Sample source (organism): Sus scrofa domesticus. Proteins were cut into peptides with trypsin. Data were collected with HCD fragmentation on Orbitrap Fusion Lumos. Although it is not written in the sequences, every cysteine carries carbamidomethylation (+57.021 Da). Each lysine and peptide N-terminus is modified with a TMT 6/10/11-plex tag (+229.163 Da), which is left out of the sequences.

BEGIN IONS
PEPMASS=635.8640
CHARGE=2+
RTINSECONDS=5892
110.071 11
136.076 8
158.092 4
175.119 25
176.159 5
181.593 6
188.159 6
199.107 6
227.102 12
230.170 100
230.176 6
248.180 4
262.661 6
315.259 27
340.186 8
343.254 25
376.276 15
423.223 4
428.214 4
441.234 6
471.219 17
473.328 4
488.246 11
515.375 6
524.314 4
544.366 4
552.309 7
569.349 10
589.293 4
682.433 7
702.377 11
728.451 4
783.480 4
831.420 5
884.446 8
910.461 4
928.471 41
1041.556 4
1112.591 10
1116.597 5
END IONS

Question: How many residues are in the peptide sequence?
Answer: 9 residues.

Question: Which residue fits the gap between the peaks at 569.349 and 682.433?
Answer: A residue mass of 113.084, that of leucine or isoleucine (L/I), matches the observed gap of 113.084.

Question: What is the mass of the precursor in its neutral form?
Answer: 1269.713 Da [(m/z − 1.00728) × 2].

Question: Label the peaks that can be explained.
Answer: y1-NH3 = 158.092, y1 = 175.119, int(TP) = 199.107, int(PE) = 227.102, cleaved tag = 230.170, a1 = 315.259, int(PEL) = 340.186, b1 = 343.254, int(PELT) = 441.234, y4-NH3 = 471.219, y4 = 488.246, b3 = 569.349, y5 = 589.293, b4 = 682.433, y6 = 702.377, b5 = 783.480, y7 = 831.420, y8-H2O = 910.461, y8 = 928.471

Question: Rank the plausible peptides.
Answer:
#1 LPELTPSER 99%

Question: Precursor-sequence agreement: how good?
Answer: Error +0.2 ppm vs. calculated m/z 635.8639.

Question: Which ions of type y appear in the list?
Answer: y1, y4, y5, y6, y7 and y8.

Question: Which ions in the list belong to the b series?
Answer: b1, b3, b4 and b5.

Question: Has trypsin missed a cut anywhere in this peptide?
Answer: Missed cleavages: none.